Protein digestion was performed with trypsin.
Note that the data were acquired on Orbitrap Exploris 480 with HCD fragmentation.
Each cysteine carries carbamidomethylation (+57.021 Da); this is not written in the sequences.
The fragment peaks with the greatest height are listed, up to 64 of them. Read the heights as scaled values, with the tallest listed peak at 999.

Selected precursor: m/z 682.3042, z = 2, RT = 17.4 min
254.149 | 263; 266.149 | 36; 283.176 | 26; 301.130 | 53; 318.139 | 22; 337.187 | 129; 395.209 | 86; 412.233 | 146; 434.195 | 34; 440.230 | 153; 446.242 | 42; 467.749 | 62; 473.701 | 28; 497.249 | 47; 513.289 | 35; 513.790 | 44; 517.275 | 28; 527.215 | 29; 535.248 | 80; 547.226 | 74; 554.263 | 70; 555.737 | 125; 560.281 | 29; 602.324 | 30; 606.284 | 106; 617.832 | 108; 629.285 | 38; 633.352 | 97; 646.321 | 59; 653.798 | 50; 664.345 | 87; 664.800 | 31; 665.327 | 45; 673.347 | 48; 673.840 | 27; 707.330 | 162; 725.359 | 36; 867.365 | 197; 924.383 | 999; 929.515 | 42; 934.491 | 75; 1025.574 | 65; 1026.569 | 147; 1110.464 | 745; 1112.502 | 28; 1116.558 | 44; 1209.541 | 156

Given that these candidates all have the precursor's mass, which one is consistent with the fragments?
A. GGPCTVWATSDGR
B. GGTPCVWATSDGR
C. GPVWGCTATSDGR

Select C (GPVWGCTATSDGR). Match counts for b and y ions: 4 for A, 4 for B and 13 for C.

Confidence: 99%
Peak identities:
- b3, 254.149
- a4, 412.233
- y4, 434.195
- b4, 440.230
- b5, 497.249
- y5, 535.248
- y10-17^2, 547.226
- y10^2, 555.737
- y6, 606.284
- y12^2, 653.798
- y7, 707.330
- y8, 867.365
- y9, 924.383
- y10, 1110.464
- y11, 1209.541